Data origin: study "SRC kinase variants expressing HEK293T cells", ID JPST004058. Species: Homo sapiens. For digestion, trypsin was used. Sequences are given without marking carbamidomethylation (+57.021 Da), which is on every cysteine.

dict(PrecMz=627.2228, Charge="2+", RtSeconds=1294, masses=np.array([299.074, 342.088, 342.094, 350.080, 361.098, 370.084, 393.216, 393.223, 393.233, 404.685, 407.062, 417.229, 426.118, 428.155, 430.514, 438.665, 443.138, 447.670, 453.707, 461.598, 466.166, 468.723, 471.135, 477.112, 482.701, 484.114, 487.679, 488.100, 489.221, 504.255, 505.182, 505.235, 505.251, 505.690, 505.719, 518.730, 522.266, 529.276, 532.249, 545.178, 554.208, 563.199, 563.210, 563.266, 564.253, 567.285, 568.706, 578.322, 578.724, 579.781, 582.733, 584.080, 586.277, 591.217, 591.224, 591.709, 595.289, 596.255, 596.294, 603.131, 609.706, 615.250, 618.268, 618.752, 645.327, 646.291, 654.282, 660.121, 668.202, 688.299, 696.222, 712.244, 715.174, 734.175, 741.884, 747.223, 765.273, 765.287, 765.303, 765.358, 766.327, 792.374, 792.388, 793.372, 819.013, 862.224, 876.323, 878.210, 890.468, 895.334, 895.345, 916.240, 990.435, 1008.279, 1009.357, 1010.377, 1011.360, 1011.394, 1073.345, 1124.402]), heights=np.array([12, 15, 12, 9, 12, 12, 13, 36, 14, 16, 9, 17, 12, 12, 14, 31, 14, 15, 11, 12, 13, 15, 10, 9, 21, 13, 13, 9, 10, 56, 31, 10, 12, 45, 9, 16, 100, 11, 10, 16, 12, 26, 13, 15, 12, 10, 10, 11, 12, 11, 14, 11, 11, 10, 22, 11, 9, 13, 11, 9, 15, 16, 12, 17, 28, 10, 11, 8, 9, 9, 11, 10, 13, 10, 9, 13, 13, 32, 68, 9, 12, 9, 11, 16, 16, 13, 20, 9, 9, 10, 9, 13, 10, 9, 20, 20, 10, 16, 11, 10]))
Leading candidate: EDDEY[Phospho]EAFR
Confidence: 0.99
Matched intensity: 28% | Bond coverage: 6 of 8 | Source protein: SURP and G-patch domain-containing protein 1 (SUGP1, Q8IWZ8) | Organism: Homo sapiens | Neutral mass: 1252.431 Da | Stretches of unproven order: A7-R9
Annotation: 522.266 y4, 765.303 y5, 504.255 y4-H2O, 393.223 y3, 505.182 y7^2, 438.665 y6-H2O^2, 876.323 y6-H2O, 1009.357 y7, 447.670 y6^2, 342.094 b3-H2O, 505.235 y4-NH3, 471.135 b4-H2O, 1124.402 y8, 603.131 internal-DDEY[Phospho]